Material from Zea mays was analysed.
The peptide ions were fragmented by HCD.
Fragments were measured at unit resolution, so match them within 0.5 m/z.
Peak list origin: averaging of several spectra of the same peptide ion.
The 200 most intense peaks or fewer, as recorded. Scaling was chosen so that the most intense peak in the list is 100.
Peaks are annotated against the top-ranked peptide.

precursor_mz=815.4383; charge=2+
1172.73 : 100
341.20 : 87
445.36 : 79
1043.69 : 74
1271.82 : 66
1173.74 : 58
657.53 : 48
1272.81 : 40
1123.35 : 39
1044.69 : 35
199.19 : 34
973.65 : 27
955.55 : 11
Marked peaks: 445.36 = y5; 657.53 = y7 +IV; 1043.69 = y11; 1172.73 = y12 +E; 1271.82 = y13 +V; 973.65 = b10; 341.20 = b4-H2O; 955.55 = b10-H2O; 1044.69 = y11 13C; 1173.74 = y12 13C; 1272.81 = y13 13C
Interpretation: DGSVVEADTVIVGIGAK 0.90
Modifications: none; Molecular formula: C70H120N18O26; Share of listed intensity explained: 90%